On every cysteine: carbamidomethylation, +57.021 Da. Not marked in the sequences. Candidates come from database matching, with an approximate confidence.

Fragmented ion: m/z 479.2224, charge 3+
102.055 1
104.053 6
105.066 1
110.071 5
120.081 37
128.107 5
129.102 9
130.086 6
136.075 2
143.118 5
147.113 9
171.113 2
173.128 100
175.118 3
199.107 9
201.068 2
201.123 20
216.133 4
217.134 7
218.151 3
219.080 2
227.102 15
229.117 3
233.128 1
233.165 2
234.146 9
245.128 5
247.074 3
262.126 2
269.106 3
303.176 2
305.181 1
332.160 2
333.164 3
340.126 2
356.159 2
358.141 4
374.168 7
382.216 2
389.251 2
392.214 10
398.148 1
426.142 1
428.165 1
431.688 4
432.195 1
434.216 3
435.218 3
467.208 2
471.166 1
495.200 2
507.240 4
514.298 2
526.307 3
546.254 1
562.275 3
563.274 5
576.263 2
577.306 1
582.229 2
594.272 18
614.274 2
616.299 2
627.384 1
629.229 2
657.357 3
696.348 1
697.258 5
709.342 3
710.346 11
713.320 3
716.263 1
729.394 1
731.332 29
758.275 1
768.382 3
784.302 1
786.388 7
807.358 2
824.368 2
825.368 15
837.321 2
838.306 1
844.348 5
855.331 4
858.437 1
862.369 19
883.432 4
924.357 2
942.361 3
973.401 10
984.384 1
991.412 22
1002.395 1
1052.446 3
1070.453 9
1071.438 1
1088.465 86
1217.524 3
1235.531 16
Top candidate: SIFPEMHSDSASK - 0.99
Modified residues: none
Elemental formula: C61H94N16O22S
Precursor mass error: +0.3 ppm
Backbone bonds with an ion: 11 of 12
Ion assignments: a2 173.128, y10 1088.465, Imm-F 120.081, y7 731.332, y9 991.412, b2 201.123, y8 862.369, y6 594.272, y11 1235.531, internal PE 227.102, y9-18 973.401, y4 392.214, internal PE-28 199.107, y10-18 1070.453, y2 234.146, y1-18 129.102, y1 147.113, internal FP-28 217.134, internal FPE 374.168, Imm-M 104.053, y1-17 130.086, Imm-H 110.071, internal FP 245.128, internal PEMHSD 697.258, y8(2+) 431.688, y5 507.240, y2-18 216.133, internal PEM 358.141, y11-18 1217.524, internal MH 269.106, y7-18 713.320, internal PEMH 495.200, b7-18 824.368, internal FPE-18 356.159, internal HSD 340.126, y6-18 576.263, internal PEMHS 582.229, Imm-E 102.055, internal MHSD 471.166, internal EMH 398.148, y3 305.181, y10-17 1071.438

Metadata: Proteins were cut into peptides with trypsin. Mass spectrometer: Orbitrap Fusion Lumos.